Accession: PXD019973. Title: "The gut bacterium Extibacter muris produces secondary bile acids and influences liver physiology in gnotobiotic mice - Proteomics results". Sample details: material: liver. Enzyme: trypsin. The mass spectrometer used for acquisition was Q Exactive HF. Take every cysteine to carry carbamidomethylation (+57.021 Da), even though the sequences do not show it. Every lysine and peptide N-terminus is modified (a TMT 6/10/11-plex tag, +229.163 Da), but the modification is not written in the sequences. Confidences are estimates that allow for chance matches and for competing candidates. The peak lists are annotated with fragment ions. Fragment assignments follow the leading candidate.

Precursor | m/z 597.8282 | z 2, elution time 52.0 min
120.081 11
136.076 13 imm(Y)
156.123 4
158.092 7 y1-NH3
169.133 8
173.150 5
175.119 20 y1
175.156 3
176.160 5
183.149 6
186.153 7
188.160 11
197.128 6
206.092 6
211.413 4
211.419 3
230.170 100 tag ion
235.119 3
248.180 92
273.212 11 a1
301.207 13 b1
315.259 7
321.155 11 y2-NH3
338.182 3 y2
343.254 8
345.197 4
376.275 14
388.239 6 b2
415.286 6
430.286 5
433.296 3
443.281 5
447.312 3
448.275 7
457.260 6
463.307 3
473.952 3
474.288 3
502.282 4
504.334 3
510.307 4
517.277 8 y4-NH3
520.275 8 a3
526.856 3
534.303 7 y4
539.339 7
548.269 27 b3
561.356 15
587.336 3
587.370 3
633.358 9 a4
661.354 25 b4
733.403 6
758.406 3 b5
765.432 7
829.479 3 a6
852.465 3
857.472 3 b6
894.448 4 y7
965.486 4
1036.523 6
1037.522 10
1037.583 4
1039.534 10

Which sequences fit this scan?
ASCLPVYR
Confidence: 99%

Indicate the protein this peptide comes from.
Sarcosine dehydrogenase, mitochondrial (Sardh, Q99LB7), residues 743 to 750.

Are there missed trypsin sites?
No missed sites.